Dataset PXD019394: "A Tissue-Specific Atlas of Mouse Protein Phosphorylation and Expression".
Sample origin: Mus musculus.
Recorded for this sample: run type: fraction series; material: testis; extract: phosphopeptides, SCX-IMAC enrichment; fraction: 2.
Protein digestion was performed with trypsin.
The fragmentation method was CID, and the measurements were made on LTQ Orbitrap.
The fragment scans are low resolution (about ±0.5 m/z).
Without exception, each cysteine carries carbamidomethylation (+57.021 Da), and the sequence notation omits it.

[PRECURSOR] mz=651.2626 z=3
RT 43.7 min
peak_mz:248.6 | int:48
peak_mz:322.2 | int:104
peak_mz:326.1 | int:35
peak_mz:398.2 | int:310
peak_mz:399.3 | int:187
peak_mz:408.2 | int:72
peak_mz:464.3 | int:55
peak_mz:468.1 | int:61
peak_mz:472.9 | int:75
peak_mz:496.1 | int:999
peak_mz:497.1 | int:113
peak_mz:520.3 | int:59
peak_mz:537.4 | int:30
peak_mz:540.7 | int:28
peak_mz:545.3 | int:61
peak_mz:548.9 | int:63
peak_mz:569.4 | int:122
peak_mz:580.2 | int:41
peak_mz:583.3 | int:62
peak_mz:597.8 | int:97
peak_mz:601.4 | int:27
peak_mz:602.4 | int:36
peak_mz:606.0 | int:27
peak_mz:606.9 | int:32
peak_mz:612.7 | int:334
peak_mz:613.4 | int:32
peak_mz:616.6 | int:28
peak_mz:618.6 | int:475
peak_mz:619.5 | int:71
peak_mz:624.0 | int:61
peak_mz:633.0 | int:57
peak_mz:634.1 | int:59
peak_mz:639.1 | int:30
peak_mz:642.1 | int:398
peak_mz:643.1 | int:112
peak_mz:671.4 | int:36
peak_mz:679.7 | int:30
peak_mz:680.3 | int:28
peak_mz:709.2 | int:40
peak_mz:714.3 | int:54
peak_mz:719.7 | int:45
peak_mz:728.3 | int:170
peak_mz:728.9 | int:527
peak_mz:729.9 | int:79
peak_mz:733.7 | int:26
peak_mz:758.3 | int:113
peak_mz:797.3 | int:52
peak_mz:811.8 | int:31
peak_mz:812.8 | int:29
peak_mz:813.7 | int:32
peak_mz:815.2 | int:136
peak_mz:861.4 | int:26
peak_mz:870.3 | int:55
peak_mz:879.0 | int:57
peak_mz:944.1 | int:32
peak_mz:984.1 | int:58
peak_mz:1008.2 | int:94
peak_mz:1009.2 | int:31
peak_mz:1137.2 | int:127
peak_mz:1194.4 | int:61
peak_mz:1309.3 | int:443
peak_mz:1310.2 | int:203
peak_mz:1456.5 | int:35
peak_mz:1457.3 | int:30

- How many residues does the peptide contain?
  The peptide is 17 residues long.

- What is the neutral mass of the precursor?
  It is 1950.766 Da, since (m/z − 1.00728) × 3 gives that value.

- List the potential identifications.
  VLLAADS[Phospho]EEEGDFPS[Phospho]GR (confidence 0.99)

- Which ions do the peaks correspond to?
  248.6: y4^2
322.2: y5^2
326.1: b3
398.2: y4-H3PO4
408.2: y7^2
468.1: b5
472.9: y8^2
496.1: y4
497.1: y4+i
520.3: b10-H3PO4^2
537.4: y9^2
545.3: y5-H3PO4
548.9: b11-H3PO4^2
569.4: b10^2
583.3: b6
597.8: b11^2
618.6: parent-H3PO4^3
679.7: b13-H3PO4^2
728.3: b14-H3PO4^2
728.9: b13^2
758.3: y6
811.8: b15-H3PO4^2
813.7: y14^2
815.2: y7
870.3: y15^2
944.1: y8
1008.2: b9
1009.2: b9+i
1137.2: b10
1194.4: b11
1309.3: b12
1310.2: b12+i
1456.5: b13

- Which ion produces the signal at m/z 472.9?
  Peak m/z 472.9 -> y8^2: the last 8 residues (EGDFPSGR), charge 2+.

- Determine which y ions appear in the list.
  y4, y5, y6, y7, y8, y9, y14 and y15.